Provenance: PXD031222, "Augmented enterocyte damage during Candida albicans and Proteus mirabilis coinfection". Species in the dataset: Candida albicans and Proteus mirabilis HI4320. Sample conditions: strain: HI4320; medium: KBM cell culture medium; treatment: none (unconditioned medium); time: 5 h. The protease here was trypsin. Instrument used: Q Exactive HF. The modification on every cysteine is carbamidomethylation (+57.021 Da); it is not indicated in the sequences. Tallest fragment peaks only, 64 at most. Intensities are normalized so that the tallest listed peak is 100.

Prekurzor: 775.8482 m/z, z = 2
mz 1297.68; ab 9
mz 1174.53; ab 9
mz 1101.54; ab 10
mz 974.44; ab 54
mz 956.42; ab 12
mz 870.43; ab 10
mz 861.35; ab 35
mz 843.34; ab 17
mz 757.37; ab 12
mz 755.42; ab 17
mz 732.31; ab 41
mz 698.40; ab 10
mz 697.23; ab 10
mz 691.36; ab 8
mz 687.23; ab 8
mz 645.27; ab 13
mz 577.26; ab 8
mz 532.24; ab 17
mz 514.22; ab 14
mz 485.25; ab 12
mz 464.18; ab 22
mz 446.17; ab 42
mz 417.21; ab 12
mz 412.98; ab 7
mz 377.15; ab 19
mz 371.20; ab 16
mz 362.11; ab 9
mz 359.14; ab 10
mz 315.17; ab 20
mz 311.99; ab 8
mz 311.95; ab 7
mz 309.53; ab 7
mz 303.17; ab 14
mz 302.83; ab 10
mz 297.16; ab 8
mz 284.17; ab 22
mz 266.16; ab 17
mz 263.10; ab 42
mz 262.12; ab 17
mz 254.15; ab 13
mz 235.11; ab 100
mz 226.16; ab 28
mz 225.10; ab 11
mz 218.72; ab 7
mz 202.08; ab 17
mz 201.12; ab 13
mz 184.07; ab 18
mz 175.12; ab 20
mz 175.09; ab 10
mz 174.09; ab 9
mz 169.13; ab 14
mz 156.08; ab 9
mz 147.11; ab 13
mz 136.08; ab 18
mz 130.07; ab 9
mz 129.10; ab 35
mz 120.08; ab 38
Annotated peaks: 147.11 = y1+ +K, 284.17 = y2+ +H, 371.20 = y3+ +S, 485.25 = y4+ +N, 645.27 = y5+ +C, 732.31 = y6+ +S, 861.35 = y7+ +E, 974.44 = y8+ +I, 263.10 = b2+ +DF, 377.15 = b3+ +N, 464.18 = b4+ +S, 577.26 = b5+ +L, 129.10 = y1-H2O+, 266.16 = y2-H2O+, 843.34 = y7-H2O+, 956.42 = y8-H2O+, 359.14 = b3-H2O+, 446.17 = b4-H2O+, 235.11 = a2+, 174.09 = internal NS-CO, 184.07 = internal NS-H2O, 201.12 = internal SL, 202.08 = internal NS, 225.10 = internal SH, 262.12 = internal FN, 297.16 = internal NSL-H2O, 315.17 = internal NSL, 362.11 = internal SCN, 120.08 = imm. F
Candidate: DFNSLIESCNSHK
Estimated probability: 0.99
Alternatives: nothing close
Molecular formula: C64H99N19O24S | Calculated monoisotopic mass: 1549.6831 Da | Explained intensity: 68% | Cleavages seen: 11 of 12 | Observed mass: 1549.682 Da | Stretches of unproven order: D1-F2